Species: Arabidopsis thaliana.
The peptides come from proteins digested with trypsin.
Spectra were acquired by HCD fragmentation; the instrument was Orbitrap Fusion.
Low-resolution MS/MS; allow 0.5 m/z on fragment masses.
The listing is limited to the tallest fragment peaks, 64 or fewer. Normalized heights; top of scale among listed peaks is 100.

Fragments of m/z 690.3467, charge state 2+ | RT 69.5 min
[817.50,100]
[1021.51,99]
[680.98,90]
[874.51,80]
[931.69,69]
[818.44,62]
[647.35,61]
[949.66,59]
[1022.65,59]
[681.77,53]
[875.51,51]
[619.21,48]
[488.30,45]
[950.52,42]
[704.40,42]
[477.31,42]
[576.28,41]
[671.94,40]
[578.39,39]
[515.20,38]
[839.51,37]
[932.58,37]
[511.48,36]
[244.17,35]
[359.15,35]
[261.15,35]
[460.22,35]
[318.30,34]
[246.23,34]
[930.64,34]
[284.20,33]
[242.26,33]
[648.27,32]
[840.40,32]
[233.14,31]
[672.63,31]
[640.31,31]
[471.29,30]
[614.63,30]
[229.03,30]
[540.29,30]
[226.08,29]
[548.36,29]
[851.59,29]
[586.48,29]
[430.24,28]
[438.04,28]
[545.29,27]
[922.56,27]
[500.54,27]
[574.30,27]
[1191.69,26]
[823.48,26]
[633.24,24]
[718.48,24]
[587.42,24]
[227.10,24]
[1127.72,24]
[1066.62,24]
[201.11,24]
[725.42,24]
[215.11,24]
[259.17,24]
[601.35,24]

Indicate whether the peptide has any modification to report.
Yes, this peptide carries oxidation on M6.

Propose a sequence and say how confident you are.
AVAEEM[+15.9949]GIGFLGIG (very high)

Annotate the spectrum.
b(3)	242.26
y(3)	246.23
y(6)-H2O	545.29
b(6)	647.35
b(6) isotope	648.27
b(7)	704.40
b(8)	817.50
b(8) isotope	818.44
b(9)	874.51
b(9) isotope	875.51
b(10)	1021.51
b(10) isotope	1022.65
b(12)	1191.69

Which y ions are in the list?
y3.

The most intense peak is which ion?
The annotation at m/z 817.50 is b(8), which stands for the first 8 residues (AVAEEMGI), charge 1+.